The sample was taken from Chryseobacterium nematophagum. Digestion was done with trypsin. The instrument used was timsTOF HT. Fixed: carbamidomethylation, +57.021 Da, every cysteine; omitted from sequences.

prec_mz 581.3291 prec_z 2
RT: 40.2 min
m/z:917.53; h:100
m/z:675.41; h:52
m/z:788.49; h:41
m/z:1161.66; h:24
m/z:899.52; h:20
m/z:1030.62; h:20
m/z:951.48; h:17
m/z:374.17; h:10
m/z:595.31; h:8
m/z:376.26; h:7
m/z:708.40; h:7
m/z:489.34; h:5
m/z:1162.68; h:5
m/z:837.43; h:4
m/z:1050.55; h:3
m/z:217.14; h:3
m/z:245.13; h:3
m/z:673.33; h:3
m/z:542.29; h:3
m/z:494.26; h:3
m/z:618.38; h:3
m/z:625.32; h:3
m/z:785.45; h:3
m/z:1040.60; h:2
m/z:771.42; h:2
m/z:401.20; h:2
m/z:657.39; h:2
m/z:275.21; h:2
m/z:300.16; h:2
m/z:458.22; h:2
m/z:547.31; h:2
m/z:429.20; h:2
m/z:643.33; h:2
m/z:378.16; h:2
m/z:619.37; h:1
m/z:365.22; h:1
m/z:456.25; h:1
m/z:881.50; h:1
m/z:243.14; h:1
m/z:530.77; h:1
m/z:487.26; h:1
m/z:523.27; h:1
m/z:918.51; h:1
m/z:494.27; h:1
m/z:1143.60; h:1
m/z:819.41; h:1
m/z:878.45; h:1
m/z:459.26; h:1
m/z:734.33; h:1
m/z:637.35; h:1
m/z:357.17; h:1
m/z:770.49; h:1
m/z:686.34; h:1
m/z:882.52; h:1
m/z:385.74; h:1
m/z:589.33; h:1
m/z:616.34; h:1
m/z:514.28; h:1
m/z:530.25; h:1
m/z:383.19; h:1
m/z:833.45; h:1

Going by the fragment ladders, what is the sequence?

Precursor m/z = 581.3291, charge = 2+, neutral mass = 1160.644 Da.

From a start of water plus a proton (19.018), the y ions read from the C-terminal end:
y2 275.21: +256.19 = a gap consistent with K + K
y3 376.26: +101.05 = T
y4 489.34: +113.08 = L/I
y5 618.38: +129.04 = E
y6 675.41: +57.03 = G
y7 788.49: +113.08 = L/I
y8 917.53: +129.04 = E
y9 1030.62: +113.09 = L/I
Difference between MH+ and the last y ion: 131.03 = M

b ions in order from the N-terminus, measured from a proton (1.007):
b2 245.13: +244.12 = possibly F + P, or L/I + M (order not shown)
b3 374.17: +129.04 = E
b4 487.26: +113.09 = L/I
b(n) 673.33: +186.07 = possibly W, or A + D, or E + G (order not shown)

What the steps support is MLELGELT[256.19]; they leave the rest open. L is written for L/I.

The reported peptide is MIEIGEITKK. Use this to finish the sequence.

KK weighs 256.190, for the gap of 256.19.
Calculated mass 1160.647 Da; observed 1160.644 Da.

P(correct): 99%
Peak assignments:
y2 275.21
y3 376.26
y4 489.34
y5 618.38
y6 675.41
y7 788.49
y8 917.53
y9 1030.62
b2 245.13
b3 374.17
b4 487.26
b6 673.33
y6-H2O 657.39
y8-H2O 899.52
a2 217.14
a4 459.26
prec 1161.66
internal EIG 300.16
internal GEIT 401.20
internal EIGE 429.20